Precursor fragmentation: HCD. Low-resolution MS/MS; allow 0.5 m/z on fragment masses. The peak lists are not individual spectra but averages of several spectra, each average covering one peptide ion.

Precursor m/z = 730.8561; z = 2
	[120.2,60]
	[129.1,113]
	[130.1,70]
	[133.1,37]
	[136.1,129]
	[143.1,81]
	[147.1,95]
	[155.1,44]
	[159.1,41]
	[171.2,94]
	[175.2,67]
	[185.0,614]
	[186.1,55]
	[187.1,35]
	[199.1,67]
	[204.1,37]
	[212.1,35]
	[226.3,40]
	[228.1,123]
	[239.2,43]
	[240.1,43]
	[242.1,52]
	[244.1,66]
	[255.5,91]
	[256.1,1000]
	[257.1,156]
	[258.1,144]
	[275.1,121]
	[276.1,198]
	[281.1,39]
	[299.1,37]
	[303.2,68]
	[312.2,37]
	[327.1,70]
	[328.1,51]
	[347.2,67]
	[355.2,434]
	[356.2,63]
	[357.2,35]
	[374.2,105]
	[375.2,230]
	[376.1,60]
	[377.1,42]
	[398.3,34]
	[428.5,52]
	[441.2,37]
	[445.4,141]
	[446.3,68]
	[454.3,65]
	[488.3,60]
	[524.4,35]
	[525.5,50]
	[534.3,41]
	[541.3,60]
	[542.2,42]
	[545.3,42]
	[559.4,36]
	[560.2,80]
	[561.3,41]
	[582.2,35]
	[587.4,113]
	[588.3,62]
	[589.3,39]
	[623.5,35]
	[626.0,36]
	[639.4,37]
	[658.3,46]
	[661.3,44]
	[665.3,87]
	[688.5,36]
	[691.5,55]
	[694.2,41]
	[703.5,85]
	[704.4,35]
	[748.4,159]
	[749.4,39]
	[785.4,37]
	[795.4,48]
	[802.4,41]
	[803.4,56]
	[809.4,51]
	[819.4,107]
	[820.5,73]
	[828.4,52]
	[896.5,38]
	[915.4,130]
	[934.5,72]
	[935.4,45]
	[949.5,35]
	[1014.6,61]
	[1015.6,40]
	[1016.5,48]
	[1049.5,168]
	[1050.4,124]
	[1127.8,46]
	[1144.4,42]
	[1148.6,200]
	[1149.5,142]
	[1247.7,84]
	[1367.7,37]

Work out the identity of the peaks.
129.1 y1-H2O, 143.1 b2, 147.1 y1, 275.1 y2, 374.2 y3, 375.2 y7^2, 445.4 y4, 560.2 y5, 691.5 y6, 748.4 y7, 749.4 y7 13C, 802.4 y8-NH3, 819.4 y8, 820.5 y8 13C, 934.5 y9, 935.4 y9 13C, 1016.5 b11, 1049.5 y10, 1050.4 y10 13C, 1148.6 y11, 1149.5 y11 13C, 1247.7 y12

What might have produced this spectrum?
AAAVVDDAGMDAVQK [very high, 99%]

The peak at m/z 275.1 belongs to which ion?
What appears at m/z 275.1 is y2, namely the last 2 residues (QK), charge 1+.

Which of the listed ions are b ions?
b2 and b11.

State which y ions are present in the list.
y1, y2, y3, y4, y5, y6, y7, y8, y9, y10, y11 and y12.